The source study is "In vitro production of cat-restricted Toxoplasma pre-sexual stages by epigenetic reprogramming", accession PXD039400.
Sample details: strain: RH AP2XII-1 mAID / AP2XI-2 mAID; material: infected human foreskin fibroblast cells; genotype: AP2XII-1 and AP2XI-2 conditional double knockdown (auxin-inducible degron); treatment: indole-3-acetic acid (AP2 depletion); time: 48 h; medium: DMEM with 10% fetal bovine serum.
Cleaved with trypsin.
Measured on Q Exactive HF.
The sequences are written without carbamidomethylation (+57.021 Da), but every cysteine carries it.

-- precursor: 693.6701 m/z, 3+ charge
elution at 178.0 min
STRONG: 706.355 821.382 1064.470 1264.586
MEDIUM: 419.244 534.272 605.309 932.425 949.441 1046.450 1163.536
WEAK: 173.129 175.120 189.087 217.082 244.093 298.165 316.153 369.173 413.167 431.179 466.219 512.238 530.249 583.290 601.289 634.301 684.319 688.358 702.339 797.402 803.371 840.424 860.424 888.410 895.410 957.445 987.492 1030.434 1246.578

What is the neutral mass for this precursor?
From (m/z − 1.00728) × 3 we get 2077.988 Da.

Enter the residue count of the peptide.
19 amino acid residues.

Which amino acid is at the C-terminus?
Residue: arginine (R).

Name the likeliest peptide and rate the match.
SEVDVATITVDQDTADMLR
Confidence in the match: 99%

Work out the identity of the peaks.
y1 (175.120); a2 (189.087); b2 (217.082); int DQ (244.093); b3 (316.153); b4-H2O (413.167); y3 (419.244); b4 (431.179); y8-H2O^2 (466.219); b5-H2O (512.238); b5 (530.249); y4 (534.272); b6 (601.289); y5 (605.309); b7-H2O (684.319); b7 (702.339); y6 (706.355); b8-H2O (797.402); y7-H2O (803.371); y7 (821.382); y8-NH3 (932.425); y8 (949.441); y9-H2O (1046.450); y9 (1064.470); y10 (1163.536); y11-H2O (1246.578); y11 (1264.586)

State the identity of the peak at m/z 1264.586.
Peak at m/z 1264.586, assigned y11: the last 11 residues (TVDQDTADMLR), charge 1+.

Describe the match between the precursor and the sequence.
Since the calculated m/z is 693.6685, the error works out to +2.3 ppm.

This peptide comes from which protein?
40S ribosomal protein S17, putative (BN1205_040350, A0A0F7UNF9, Toxoplasma gondii), residues 89 to 107.

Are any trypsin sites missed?
Zero.